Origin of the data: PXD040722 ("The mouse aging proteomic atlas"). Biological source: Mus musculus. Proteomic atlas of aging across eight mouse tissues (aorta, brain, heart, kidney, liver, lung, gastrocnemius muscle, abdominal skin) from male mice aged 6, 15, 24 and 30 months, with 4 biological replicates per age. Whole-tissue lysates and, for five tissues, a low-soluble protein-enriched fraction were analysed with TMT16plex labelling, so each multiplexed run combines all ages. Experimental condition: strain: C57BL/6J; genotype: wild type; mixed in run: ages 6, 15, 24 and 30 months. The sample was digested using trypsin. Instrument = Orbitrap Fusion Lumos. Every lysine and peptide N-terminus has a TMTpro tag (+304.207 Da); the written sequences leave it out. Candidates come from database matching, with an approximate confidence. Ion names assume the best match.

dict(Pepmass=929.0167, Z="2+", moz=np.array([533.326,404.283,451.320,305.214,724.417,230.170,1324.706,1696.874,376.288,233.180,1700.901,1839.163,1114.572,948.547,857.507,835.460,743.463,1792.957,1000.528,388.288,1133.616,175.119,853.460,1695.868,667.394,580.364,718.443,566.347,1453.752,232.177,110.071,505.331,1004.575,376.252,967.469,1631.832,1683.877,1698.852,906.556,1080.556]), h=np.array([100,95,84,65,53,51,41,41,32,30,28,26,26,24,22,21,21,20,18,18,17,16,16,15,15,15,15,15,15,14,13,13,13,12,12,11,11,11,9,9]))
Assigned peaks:
305.214 tag ion
376.288 a1
404.283 b1
451.320 y1
505.331 a2
533.326 b2
580.364 y2
667.394 y3
724.417 y4
743.463 b4
853.460 y5
857.507 b5
1000.528 y6
1004.575 b6
1114.572 y7
1133.616 b7
1324.706 y9
1453.752 y10
Best match: VEPLNFEGSEK
ID confidence: 99%
Mods: only the fixed ones; Matched intensity: 61%; Backbone bonds with an ion: 9 of 10; Protein: Beta-hexosaminidase subunit beta (Hexb, P20060); Protein's organism: Mus musculus; Measured neutral mass: 1856.019 Da